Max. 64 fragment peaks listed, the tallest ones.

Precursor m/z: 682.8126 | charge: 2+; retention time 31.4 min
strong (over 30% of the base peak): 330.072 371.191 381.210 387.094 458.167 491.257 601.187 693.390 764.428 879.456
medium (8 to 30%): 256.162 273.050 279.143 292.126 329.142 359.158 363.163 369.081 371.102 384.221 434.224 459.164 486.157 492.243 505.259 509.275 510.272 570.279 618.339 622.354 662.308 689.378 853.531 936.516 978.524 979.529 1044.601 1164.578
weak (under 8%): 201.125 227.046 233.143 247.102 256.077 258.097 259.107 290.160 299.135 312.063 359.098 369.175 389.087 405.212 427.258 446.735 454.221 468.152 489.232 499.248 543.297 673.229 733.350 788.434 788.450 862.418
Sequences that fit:
- C[Pyro-carbamidomethyl]EGGVDAALQYAK | 75%
Neutral mass: 1363.611 Da
Annotated peaks:
- 201.125: y2-NH3
- 256.162: internal AAL
- 273.050: b2
- 292.126: internal QY
- 312.063: b3-H2O
- 329.142: internal GGVD
- 330.072: b3
- 359.098: a4
- 363.163: internal QYA
- 369.081: b4-H2O
- 371.191: internal DAAL
- 381.210: y3
- 384.221: internal AALQ
- 387.094: b4
- 405.212: internal LQY
- 458.167: a5
- 468.152: b5-H2O
- 486.157: b5
- 491.257: y4-H2O
- 492.243: y4-NH3
- 509.275: y4
- 601.187: b6
- 622.354: y5
- 693.390: y6
- 764.428: y7
- 862.418: y8-NH3
- 879.456: y8
- 978.524: y9
- 979.529: y9 13C

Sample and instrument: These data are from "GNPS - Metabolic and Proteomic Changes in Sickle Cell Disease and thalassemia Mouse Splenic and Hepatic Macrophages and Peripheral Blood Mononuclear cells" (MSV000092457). The biological material was derived from Mus musculus. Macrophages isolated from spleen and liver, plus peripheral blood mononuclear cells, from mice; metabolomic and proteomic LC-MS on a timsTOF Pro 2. Sample conditions: material: spleen macrophages; health: beta-thalassemia; genotype: Hbbth3/+ (heterozygous beta1/beta2 globin deletion). Proteolysis: trypsin. Instrument: timsTOF Pro 2.